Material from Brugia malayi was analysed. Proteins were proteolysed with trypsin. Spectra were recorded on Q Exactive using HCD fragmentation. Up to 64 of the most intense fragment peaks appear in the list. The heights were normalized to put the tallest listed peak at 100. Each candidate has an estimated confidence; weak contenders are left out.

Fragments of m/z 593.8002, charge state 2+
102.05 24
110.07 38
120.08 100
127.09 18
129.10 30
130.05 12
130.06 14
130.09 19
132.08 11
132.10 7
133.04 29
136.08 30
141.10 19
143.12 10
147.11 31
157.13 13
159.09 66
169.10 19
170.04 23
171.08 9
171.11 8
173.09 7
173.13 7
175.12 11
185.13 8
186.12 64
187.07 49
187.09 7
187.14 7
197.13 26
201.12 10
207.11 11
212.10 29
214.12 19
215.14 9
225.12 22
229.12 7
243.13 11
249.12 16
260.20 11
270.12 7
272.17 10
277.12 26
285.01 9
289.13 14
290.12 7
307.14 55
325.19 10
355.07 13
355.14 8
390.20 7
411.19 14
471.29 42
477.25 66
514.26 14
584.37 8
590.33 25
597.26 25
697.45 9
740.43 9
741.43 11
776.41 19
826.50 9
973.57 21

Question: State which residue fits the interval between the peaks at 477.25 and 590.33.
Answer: Here the gap is 113.08, a match for leucine or isoleucine (L/I) with its residue mass of 113.08.

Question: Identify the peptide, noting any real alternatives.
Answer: [Gln->pyro-Glu]-QLGEWIGLC[Carbamidomethyl]K, 99%

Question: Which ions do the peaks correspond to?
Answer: {"imm(E)": 102.05, "y1-H2O": 129.10, "y1-NH3": 130.09, "imm(C(cam))": 133.04, "y1": 147.11, "imm(W)": 159.09, "a2": 197.13, "b2-H2O": 207.11, "b2": 225.12, "y2-H2O": 289.13, "y2-NH3": 290.12, "y2": 307.14, "b4": 411.19, "y4": 477.25, "y5": 590.33, "b5": 597.26, "y6": 776.41}
Probable co-eluting peptide: NVFEILPNLK, charge 2, m/z 593.84; its peaks: b2 214.12, y2 260.20, y4 471.29, y5 584.37, y6 697.45, y7 826.50, y8 973.57